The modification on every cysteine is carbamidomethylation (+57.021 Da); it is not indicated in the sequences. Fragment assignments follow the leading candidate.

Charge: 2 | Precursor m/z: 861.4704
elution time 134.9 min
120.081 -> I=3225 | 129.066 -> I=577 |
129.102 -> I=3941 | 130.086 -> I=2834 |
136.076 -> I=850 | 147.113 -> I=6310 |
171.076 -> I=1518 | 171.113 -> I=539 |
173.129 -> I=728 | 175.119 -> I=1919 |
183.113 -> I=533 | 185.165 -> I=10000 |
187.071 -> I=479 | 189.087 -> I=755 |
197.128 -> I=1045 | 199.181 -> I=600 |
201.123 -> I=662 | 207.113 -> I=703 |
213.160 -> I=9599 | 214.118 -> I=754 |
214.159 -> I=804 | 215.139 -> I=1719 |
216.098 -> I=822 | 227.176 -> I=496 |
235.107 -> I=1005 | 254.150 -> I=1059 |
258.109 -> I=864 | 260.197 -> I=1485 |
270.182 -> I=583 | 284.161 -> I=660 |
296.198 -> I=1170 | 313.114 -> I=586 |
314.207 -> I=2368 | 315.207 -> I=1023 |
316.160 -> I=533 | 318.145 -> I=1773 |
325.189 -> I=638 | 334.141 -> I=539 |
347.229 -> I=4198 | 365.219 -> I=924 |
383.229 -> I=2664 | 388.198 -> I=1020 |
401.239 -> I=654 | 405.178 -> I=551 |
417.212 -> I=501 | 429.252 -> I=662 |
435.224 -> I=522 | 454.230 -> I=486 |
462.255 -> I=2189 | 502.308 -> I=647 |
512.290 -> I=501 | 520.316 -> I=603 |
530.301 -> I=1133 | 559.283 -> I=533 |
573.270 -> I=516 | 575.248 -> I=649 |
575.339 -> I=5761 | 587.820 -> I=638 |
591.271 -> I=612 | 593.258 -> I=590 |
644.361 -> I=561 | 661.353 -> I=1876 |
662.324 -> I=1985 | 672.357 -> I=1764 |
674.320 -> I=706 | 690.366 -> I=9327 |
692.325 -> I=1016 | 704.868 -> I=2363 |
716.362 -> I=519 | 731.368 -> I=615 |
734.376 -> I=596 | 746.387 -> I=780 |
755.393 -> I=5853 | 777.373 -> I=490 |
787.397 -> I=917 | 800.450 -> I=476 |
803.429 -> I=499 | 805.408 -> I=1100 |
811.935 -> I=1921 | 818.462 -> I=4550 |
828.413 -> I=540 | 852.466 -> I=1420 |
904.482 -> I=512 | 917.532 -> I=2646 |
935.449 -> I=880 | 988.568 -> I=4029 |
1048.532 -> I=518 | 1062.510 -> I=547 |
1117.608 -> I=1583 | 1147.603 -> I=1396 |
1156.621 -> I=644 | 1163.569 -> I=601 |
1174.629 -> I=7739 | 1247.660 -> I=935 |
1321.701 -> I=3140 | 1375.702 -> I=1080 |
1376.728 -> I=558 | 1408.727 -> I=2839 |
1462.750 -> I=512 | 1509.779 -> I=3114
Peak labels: 147.113: y1+ +K | 260.197: y2+ +I | 347.229: y3+ +S | 462.255: y4+ +D | 575.339: y5+ +L | 690.366: y6+ +N(deam) | 818.462: y7+ +K | 917.532: y8+ +V | 988.568: y9+ +A | 1117.608: y10+ +E | 1174.629: y11+ +G | 587.820: y11++ | 1321.701: y12+ +F | 661.353: y12++ | 1408.727: y13+ +S | 704.868: y13++ | 1509.779: y14+ +T | 755.393: y14++ | 811.935: y15++ +L | 213.160: b2+ +VL | 314.207: b3+ +T | 401.239: b4+ +S | 734.376: b7+ +FGE | 805.408: b8+ +A | 904.482: b9+ +V | 1147.603: b11+ +KN(deam) | 1375.702: b13+ +LD | 1462.750: b14+ +S | 129.102: y1-H2O+ | 130.086: y1-NH3+ | 672.357: y6-H2O+ | 800.450: y7-H2O+ | 1156.621: y11-H2O+ | 746.387: y14-H2O++ | 803.429: y15-NH3++ | 296.198: b3-H2O+ | 383.229: b4-H2O+ | 530.301: b5-H2O+ | 716.362: b7-H2O+ | 787.397: b8-H2O+ | 185.165: a2+ | 852.466: prec-H2O++ | 171.076: TS-H2O internal | 171.113: AV internal | 173.129: SI-CO internal | 183.113: SI-H2O internal | 187.071: GE internal | 189.087: TS internal | 197.128: LT-H2O internal | 201.123: SI internal | 207.113: SF-CO internal | 215.139: LT internal | 235.107: SF internal | 258.109: GEA internal | 334.141: FGE internal | 405.178: FGEA internal | 120.081: imm F
ID: VLTSFGEAVKN(deam)LDSIK
Match confidence: high, 99%
Mods: deamidation on N11
Elemental formula: C77H128N18O26
Calculated monoisotopic mass: 1720.9247 Da
Matched intensity: 80%
Cleavages seen: 15 of 15
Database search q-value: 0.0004
Neutral mass: 1720.926 Da
Order taken from the database: none

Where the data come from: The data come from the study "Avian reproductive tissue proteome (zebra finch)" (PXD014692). The sample is from Taeniopygia guttata. Conditions of this sample: run type: fraction series; extract: RIPA buffer protein extract, SDS-PAGE in-gel tryptic digest. Proteolysis: trypsin. Acquired on Q Exactive with HCD.